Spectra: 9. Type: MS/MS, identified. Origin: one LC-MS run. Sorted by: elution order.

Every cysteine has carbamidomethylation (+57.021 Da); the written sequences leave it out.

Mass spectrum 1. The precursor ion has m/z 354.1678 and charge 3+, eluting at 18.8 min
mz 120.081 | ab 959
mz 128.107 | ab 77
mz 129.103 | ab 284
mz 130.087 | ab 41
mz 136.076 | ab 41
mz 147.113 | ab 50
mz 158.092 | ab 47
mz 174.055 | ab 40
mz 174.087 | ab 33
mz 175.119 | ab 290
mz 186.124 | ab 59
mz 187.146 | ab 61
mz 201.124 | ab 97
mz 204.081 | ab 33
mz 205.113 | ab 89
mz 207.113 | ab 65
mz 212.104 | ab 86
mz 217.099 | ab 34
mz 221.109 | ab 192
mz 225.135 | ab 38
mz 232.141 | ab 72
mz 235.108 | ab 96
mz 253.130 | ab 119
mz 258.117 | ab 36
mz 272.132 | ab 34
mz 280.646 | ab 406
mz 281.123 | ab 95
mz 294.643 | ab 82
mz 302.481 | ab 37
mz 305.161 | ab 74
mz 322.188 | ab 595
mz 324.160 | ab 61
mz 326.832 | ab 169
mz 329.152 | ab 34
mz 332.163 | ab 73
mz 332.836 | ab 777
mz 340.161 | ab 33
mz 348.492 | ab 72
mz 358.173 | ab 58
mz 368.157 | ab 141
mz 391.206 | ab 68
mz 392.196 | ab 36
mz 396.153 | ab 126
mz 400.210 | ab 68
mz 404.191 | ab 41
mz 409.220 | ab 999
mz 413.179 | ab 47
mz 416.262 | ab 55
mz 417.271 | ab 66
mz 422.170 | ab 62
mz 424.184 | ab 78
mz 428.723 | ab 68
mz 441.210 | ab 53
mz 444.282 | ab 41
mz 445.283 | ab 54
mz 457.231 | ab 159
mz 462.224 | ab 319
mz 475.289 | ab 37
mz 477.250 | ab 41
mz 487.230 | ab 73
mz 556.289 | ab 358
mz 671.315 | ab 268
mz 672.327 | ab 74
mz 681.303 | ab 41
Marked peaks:
| m/z | ion |
|---|---|
| 175.119 | y1 +R |
| 322.188 | y2 +F |
| 409.220 | y3 +S |
| 205.113 | y3++ |
| 556.289 | y4 +F |
| 671.315 | y5 +D |
| 400.210 | y6++ +K |
| 428.723 | y7++ +G |
| 457.231 | y8++ +G |
| 158.092 | y1-NH3 |
| 305.161 | y2-NH3 |
| 391.206 | y3-H2O |
| 392.196 | y3-NH3 |
| 441.210 | b5-CH4SO |
| 332.836 | p-CH4SO+++ |
| 348.492 | p-NH3+++ |
| 186.124 | internal-GK |
| 207.113 | internal-FS-CO |
| 217.099 | internal-FS-H2O |
| 235.108 | internal-FS |
| 358.173 | internal-GGKD |
| 120.081 | immonium F |
Hits:
1) M(ox)GGKDFSFR - near certain, 99%
Mods: oxidation on M1 | Calculated mass: 1059.4808 Da | Precursor error: +0.8 ppm | Precursor neutral mass: 1059.482 Da | Residues the ladder does not order: none

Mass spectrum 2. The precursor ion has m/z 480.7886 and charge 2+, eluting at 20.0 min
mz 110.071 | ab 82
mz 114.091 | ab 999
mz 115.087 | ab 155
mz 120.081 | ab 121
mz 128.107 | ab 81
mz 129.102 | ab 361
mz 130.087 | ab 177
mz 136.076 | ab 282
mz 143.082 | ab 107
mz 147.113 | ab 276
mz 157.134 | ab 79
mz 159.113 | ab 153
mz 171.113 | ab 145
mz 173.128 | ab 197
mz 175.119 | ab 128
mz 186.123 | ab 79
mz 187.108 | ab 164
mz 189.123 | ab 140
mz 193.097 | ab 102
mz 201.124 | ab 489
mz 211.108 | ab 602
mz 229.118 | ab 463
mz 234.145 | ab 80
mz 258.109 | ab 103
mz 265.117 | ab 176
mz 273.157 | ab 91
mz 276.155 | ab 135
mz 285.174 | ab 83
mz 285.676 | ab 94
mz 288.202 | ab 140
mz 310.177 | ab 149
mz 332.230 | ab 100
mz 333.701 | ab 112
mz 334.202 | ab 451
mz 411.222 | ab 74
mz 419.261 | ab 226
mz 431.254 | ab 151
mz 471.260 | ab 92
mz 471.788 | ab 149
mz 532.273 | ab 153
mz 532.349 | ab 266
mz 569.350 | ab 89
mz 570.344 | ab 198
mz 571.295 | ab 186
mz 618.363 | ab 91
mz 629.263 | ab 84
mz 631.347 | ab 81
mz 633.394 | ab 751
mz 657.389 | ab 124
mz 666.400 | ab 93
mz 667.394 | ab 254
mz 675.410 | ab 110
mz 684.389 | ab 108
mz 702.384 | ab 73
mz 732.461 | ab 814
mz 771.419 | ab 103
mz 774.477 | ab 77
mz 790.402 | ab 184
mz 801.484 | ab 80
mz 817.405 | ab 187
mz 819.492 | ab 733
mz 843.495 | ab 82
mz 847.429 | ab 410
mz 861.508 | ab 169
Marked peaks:
| m/z | ion |
|---|---|
| 147.113 | y1 +K |
| 332.230 | y3 +GK |
| 419.261 | y4 +S |
| 532.349 | y5 +L |
| 633.394 | y6 +T |
| 732.461 | y7 +V |
| 819.492 | y8 +S |
| 229.118 | b2 +(ac)-VS |
| 129.102 | y1-H2O |
| 130.087 | y1-NH3 |
| 801.484 | y8-H2O |
| 211.108 | b2-H2O |
| 310.177 | b3-H2O |
| 411.222 | b4-H2O |
| 114.091 | a1 |
| 201.124 | a2 |
| 471.788 | p-H2O++ |
| 159.113 | internal-SV-CO |
| 186.123 | internal-GK |
| 187.108 | internal-SV |
| 273.157 | internal-SGK |
Hits:
1) (ac)-VSVTLSGKK - near certain, 99%
Mods: acetylation on the N-terminus | Calculated mass: 959.5651 Da | Precursor error: -2.6 ppm | Precursor neutral mass: 959.563 Da | Residues the ladder does not order: G7-K8

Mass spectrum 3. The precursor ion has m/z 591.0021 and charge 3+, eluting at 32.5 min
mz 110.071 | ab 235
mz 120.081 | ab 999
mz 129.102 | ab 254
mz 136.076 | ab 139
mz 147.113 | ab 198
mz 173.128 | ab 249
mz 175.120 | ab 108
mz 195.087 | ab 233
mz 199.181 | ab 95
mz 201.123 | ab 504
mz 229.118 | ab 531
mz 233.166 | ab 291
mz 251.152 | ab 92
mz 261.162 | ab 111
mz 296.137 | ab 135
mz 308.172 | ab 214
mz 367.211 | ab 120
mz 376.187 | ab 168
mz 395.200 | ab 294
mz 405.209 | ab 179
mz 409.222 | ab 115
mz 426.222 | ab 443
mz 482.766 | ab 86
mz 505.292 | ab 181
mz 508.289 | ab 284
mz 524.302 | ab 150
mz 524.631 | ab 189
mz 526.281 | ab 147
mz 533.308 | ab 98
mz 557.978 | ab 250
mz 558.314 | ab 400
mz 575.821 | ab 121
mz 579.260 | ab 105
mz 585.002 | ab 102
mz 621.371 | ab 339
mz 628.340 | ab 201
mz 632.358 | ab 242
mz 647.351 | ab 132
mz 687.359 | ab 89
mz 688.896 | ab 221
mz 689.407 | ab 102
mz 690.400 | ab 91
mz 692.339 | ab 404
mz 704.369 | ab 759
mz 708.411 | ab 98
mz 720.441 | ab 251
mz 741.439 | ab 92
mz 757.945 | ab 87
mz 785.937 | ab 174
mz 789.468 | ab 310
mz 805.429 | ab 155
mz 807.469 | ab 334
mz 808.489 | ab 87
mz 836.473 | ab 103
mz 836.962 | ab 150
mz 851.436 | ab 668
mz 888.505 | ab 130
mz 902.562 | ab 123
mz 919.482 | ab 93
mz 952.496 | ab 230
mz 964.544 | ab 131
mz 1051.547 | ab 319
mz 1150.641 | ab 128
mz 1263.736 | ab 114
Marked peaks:
| m/z | ion |
|---|---|
| 147.113 | y1 +K |
| 405.209 | y4 +GNS |
| 533.308 | y5 +K |
| 647.351 | y6 +N |
| 704.369 | y7 +G |
| 851.436 | y8 +F |
| 426.222 | y8++ |
| 482.766 | y9++ +L |
| 1051.547 | y10 +S |
| 526.281 | y10++ |
| 1150.641 | y11 +V |
| 575.821 | y11++ |
| 632.358 | y12++ +L |
| 688.896 | y13++ +I |
| 785.937 | y15++ +GH |
| 836.473 | y16++ +T |
| 557.978 | y16+++ |
| 201.123 | b2 +VT |
| 395.200 | b4 +GH |
| 508.289 | b5 +I |
| 621.371 | b6 +L |
| 720.441 | b7 +V |
| 807.469 | b8 +S |
| 129.102 | y1-H2O |
| 789.468 | b8-H2O |
| 902.562 | b9-H2O |
| 173.128 | a2 |
| 367.211 | a4 |
| 585.002 | p-H2O+++ |
| 195.087 | internal-GH |
| 233.166 | internal-LF-CO |
| 251.152 | internal-HI |
| 261.162 | internal-LF |
| 296.137 | internal-TGH |
| 308.172 | internal-GHI |
| 409.222 | internal-TGHI |
| 110.071 | immonium H |
| 120.081 | immonium F |
| 558.314 | y16+++ iso1 |
Hits:
1) VTGHILVSLFGNKGNSK - near certain, 99%
Mods: none | Calculated mass: 1769.9788 Da | Precursor error: +3.2 ppm | Precursor neutral mass: 1769.984 Da | Residues the ladder does not order: G3-H4, G14-S16

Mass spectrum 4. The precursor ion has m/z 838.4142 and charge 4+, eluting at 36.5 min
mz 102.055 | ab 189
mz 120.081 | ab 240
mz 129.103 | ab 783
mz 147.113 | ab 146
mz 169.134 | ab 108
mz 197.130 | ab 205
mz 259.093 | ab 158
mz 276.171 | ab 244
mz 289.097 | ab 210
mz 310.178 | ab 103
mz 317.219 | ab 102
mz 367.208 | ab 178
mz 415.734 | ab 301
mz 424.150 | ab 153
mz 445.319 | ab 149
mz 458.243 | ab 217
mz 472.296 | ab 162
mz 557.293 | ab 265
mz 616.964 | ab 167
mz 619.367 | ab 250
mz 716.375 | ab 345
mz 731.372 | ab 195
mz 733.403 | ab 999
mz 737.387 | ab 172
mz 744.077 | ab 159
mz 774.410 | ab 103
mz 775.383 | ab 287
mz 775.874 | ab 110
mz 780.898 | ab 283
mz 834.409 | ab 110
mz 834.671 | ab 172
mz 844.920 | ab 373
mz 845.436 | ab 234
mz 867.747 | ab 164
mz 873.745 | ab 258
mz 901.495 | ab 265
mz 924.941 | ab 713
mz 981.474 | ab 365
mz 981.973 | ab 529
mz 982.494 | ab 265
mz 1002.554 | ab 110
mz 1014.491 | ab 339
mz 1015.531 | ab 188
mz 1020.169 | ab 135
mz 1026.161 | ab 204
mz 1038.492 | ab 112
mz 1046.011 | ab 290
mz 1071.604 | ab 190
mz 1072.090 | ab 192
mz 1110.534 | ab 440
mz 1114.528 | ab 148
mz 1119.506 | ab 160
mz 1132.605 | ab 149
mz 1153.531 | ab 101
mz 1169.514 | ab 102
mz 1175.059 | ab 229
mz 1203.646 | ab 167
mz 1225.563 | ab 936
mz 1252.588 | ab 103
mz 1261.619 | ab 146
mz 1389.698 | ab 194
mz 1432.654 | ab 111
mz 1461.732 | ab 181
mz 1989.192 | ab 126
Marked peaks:
| m/z | ion |
|---|---|
| 147.113 | y1 +K |
| 317.219 | y3 +AV |
| 445.319 | y4 +K |
| 1203.646 | y11 |
| 1461.732 | y13 +EE |
| 731.372 | y13++ |
| 780.898 | y14++ +V |
| 844.920 | y15++ +Q |
| 924.941 | y16++ +C |
| 616.964 | y16+++ |
| 981.474 | y17++ +L |
| 1046.011 | y18++ +E |
| 1110.534 | y19++ +E |
| 1175.059 | y20++ +E |
| 1225.563 | y21++ +T |
| 276.171 | b2 +KF |
| 472.296 | b4 +PV |
| 619.367 | b5 +F |
| 310.178 | b5++ |
| 733.403 | b6 +N |
| 367.208 | b6++ |
| 415.734 | b7++ +P |
| 901.495 | b8 +A |
| 1002.554 | b9 +T |
| 1389.698 | b12 +EEE |
| 129.103 | y1-H2O |
| 1252.588 | y22-NH3++ |
| 716.375 | b6-NH3 |
| 557.293 | b10-H2O++ |
| 169.134 | internal-PV-CO |
| 197.130 | internal-PV |
| 259.093 | internal-EE |
| 289.097 | internal-CQ |
| 458.243 | internal-PVFN |
| 102.055 | immonium E |
| 120.081 | immonium F |
| 981.973 | y17++ iso1 |
Hits:
1) KFPVFNPATEEELCQVEEGDKEDVDKAVK - very likely, 90%
Mods: only the fixed ones | Calculated mass: 3349.6024 Da | Precursor error: +7.5 ppm | Precursor neutral mass: 3349.628 Da | Residues the ladder does not order: K1-F2, P3-V4, G19-D25, A27-V28

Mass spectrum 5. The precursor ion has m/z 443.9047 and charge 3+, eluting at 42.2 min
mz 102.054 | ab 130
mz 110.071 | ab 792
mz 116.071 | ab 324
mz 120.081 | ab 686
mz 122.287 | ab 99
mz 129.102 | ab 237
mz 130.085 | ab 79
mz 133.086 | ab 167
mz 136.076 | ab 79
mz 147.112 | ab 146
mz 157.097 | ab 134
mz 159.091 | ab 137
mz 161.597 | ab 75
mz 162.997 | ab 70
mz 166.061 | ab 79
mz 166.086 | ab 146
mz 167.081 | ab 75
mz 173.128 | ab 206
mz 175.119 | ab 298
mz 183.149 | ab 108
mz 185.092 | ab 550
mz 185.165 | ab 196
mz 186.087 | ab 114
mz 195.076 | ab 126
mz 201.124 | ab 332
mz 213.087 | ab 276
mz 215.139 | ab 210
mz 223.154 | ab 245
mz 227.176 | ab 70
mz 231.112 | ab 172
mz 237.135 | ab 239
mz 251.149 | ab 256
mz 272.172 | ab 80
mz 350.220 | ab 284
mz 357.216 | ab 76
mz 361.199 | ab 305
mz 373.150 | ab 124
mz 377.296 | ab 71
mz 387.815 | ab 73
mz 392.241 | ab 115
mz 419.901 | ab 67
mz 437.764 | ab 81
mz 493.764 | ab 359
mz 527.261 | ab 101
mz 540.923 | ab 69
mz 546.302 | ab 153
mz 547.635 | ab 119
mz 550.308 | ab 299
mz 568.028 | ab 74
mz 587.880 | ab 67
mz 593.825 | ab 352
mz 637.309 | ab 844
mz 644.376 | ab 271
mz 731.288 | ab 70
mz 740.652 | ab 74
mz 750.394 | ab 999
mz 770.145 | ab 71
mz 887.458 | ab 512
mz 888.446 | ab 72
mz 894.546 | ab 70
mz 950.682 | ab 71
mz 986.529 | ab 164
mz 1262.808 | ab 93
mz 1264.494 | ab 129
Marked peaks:
| m/z | ion |
|---|---|
| 175.119 | y1 +R |
| 361.199 | y2 +W |
| 637.309 | y4 +FE |
| 750.394 | y5 +L |
| 887.458 | y6 +H |
| 986.529 | y7 +V |
| 493.764 | y7++ |
| 550.308 | y8++ +I |
| 593.825 | y9++ +S |
| 213.087 | b2-H2O |
| 116.071 | a1 |
| 173.128 | internal-SI-CO |
| 201.124 | internal-SI |
| 223.154 | internal-HL-CO |
| 237.135 | internal-VH |
| 251.149 | internal-HL |
| 350.220 | internal-IVH |
| 527.261 | internal-HLFE |
| 102.054 | immonium E |
| 110.071 | immonium H |
| 120.081 | immonium F |
| 159.091 | immonium W |
Hits:
1) (ac)-TSIVHLFEWR - near certain, 99%
Mods: acetylation on the N-terminus | Calculated mass: 1328.6877 Da | Precursor error: +3.4 ppm | Precursor neutral mass: 1328.692 Da | Residues the ladder does not order: F7-E8

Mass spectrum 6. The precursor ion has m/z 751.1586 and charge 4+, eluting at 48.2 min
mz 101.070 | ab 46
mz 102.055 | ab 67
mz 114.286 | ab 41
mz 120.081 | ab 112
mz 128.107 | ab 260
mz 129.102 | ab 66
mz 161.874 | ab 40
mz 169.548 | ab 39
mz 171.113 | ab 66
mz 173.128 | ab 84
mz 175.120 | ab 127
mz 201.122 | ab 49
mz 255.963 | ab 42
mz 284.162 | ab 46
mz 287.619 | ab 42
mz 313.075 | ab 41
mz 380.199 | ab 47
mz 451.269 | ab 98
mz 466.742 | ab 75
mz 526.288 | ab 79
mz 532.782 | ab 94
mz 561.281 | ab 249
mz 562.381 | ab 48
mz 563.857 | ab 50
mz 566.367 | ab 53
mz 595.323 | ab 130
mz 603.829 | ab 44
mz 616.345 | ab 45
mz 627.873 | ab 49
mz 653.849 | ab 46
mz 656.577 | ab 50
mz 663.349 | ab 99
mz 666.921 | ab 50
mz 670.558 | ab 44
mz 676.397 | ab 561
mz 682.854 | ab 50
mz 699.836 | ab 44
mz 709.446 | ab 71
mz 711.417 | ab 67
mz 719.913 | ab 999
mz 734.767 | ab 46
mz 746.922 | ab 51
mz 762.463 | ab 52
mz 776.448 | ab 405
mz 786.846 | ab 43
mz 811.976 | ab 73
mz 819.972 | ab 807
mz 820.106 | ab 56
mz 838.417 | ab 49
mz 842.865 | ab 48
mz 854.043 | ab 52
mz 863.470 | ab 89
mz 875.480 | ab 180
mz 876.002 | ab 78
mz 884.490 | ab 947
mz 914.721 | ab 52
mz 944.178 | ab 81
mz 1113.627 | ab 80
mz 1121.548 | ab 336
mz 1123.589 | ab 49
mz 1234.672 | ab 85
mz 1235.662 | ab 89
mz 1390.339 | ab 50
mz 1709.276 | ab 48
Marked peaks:
| m/z | ion |
|---|---|
| 175.120 | y1 +R |
| 709.446 | y6 |
| 627.873 | y10++ |
| 676.397 | y11++ +P |
| 451.269 | y11+++ |
| 719.913 | y12++ +S |
| 776.448 | y13++ +L |
| 819.972 | y14++ +S |
| 884.490 | y15++ +E |
| 284.162 | b2 +(ac)-LQ |
| 526.288 | b4 +EL |
| 663.349 | b5 +H |
| 863.470 | b7 +LS |
| 532.782 | b9++ +SN |
| 1121.548 | b10 +G |
| 561.281 | b10++ |
| 875.480 | y15-H2O++ |
| 380.199 | b6-NH3++ |
| 466.742 | b8-H2O++ |
| 128.107 | a1 |
| 171.113 | internal-GL |
| 101.070 | immonium Q |
| 102.055 | immonium E |
| 120.081 | immonium F |
Hits:
1) (ac)-LQELHLSSNGLESLSPEFLRPVPQLR - near certain, 99%
Mods: acetylation on the N-terminus | Calculated mass: 3000.6033 Da | Precursor error: +0.7 ppm | Precursor neutral mass: 3000.605 Da | Residues the ladder does not order: L1-Q2, E3-L4, L6-S7, S8-N9, E17-R20, P21-L25

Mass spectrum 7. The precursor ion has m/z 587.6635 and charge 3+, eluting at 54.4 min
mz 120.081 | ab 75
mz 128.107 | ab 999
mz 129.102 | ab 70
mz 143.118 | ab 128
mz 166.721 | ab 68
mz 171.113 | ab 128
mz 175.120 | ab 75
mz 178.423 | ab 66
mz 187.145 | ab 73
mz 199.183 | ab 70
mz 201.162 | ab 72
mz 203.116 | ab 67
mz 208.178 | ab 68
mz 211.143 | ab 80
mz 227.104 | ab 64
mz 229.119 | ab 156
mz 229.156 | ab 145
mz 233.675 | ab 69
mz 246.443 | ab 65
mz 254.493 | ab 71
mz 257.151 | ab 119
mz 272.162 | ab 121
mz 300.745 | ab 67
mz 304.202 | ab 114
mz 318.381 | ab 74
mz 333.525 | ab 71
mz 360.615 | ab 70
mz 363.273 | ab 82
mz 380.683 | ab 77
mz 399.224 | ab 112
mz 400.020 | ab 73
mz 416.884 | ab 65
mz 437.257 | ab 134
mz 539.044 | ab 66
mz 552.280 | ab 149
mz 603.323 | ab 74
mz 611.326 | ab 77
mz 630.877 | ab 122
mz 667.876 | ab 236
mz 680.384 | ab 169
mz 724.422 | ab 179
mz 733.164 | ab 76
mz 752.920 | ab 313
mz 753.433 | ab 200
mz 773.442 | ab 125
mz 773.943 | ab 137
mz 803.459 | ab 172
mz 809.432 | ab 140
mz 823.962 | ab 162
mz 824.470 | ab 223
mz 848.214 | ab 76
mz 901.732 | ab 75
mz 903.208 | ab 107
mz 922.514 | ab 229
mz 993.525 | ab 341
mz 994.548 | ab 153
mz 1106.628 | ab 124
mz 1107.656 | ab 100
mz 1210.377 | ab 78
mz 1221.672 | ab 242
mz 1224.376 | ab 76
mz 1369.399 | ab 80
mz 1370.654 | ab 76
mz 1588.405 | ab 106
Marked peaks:
| m/z | ion |
|---|---|
| 175.120 | y1 +R |
| 437.257 | y3 +YV |
| 552.280 | y4 +D |
| 680.384 | y5 +K |
| 809.432 | y6 +E |
| 922.514 | y7 +L |
| 993.525 | y8 +A |
| 1106.628 | y9 +L |
| 1221.672 | y10 +D |
| 611.326 | y10++ |
| 667.876 | y11++ +L |
| 724.422 | y12++ +L |
| 752.920 | y13++ +G |
| 803.459 | y14++ +T |
| 257.151 | b2 +(ac)-LT |
| 128.107 | a1 |
| 229.156 | a2 |
| 143.118 | internal-GL-CO |
| 171.113 | internal-GL |
| 229.119 | internal-LD |
| 272.162 | internal-TGL |
| 399.224 | internal-GLLD |
Hits:
1) (ac)-LTGLLDLALEKDYVR - near certain, 99%
Mods: acetylation on the N-terminus | Calculated mass: 1759.9720 Da | Precursor error: -1.9 ppm | Precursor neutral mass: 1759.969 Da | Residues the ladder does not order: Y13-V14

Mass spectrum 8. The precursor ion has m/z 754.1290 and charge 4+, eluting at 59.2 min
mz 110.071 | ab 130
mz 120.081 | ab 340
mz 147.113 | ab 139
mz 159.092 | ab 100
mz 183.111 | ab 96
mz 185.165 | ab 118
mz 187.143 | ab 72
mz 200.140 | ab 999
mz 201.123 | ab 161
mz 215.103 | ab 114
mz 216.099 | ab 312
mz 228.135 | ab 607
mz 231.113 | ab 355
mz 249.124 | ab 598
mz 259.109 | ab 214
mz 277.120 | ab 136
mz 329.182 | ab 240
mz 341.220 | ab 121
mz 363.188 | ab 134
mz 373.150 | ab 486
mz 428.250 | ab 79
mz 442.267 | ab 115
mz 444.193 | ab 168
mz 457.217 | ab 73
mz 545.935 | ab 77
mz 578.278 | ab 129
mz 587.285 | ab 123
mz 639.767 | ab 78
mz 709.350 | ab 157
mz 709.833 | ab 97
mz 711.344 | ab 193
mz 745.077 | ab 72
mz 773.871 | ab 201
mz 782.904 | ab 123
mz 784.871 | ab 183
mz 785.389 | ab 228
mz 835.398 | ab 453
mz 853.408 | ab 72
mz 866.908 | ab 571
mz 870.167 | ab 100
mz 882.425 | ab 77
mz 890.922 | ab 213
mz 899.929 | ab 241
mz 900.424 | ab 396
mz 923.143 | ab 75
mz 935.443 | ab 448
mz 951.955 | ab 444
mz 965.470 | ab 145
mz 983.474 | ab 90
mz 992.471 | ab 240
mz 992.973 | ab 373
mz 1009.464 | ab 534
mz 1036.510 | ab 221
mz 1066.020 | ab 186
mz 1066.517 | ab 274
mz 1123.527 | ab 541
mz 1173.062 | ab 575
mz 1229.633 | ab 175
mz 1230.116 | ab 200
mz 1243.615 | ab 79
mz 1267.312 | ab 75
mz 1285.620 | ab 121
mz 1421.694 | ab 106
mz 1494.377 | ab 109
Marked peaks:
| m/z | ion |
|---|---|
| 709.350 | y12++ |
| 773.871 | y13++ +E |
| 866.908 | y14++ +W |
| 578.278 | y14+++ |
| 951.955 | y16++ +GI |
| 1009.464 | y17++ +D |
| 1066.020 | y18++ +I |
| 1123.527 | y19++ +D |
| 1173.062 | y20++ +V |
| 228.135 | b2 +NI |
| 341.220 | b3 +L |
| 428.250 | b4 +S |
| 200.140 | a2 |
| 329.182 | internal-LSQ |
| 373.150 | internal-WEG |
| 442.267 | internal-ILSQ |
| 110.071 | immonium H |
| 120.081 | immonium F |
| 159.092 | immonium W |
| 1066.517 | y18++ iso1 |
Hits:
1) NILSQIVDIDGIWEGTRDFAACNHLR - very likely, 90%
Mods: only the fixed ones | Calculated mass: 3012.4876 Da | Precursor error: -0.2 ppm | Precursor neutral mass: 3012.487 Da | Residues the ladder does not order: N1-I2, Q5-I6, G11-I12, G15-R26

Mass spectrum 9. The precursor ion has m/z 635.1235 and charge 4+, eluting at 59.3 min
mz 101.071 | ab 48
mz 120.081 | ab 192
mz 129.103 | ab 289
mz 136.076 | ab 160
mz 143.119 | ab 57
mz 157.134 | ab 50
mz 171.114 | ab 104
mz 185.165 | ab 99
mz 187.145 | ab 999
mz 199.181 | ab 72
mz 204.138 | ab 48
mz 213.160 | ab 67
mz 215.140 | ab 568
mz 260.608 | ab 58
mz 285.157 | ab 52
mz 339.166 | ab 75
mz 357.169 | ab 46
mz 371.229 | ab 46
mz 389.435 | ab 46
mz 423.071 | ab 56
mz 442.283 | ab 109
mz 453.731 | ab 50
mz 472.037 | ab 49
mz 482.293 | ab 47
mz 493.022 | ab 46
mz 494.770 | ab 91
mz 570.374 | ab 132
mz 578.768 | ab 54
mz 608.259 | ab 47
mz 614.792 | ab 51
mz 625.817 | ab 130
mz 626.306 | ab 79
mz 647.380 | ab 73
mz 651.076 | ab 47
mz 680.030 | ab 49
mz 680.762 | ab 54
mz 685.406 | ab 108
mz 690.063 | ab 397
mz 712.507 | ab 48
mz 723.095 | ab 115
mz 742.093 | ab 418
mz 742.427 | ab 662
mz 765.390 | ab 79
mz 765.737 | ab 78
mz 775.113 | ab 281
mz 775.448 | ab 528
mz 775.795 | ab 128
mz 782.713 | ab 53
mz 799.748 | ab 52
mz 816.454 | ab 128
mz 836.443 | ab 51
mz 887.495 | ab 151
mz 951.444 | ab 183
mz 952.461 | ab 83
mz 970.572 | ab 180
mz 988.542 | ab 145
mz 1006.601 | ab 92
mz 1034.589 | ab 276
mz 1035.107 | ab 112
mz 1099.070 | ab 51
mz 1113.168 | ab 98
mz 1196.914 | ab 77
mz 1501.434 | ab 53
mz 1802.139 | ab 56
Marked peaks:
| m/z | ion |
|---|---|
| 442.283 | y4 |
| 570.374 | y5 +K |
| 685.406 | y6 +D |
| 816.454 | y7 +M |
| 887.495 | y8 +A |
| 988.542 | y9 +T |
| 494.770 | y9++ |
| 970.572 | y19++ |
| 647.380 | y19+++ |
| 1034.589 | y21++ +GA |
| 690.063 | y21+++ |
| 723.095 | y22+++ +V |
| 742.093 | y23+++ +G |
| 775.113 | y24+++ +V |
| 215.140 | b2 +TL |
| 371.229 | b4 +VG |
| 187.145 | a2 |
| 143.119 | internal-LG-CO |
| 171.114 | internal-LG |
| 185.165 | internal-LV-CO |
| 213.160 | internal-LV |
| 285.157 | internal-GVGA |
| 742.427 | y23+++ iso1 |
| 775.448 | y24+++ iso1 |
Hits:
1) TLVGVGASLGLRVAAALTAMDKPLGR - very likely, 90%
Mods: none | Calculated mass: 2536.4523 Da | Precursor error: +5.0 ppm | Precursor neutral mass: 2536.465 Da | Residues the ladder does not order: T1-L2, G6-A7, S8-L17, P23-R26

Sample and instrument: The sample originates from Homo sapiens. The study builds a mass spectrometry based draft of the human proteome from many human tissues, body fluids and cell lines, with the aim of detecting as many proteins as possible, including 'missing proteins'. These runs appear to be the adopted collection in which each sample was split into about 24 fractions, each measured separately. enzyme=trypsin. The method of fragmentation was HCD.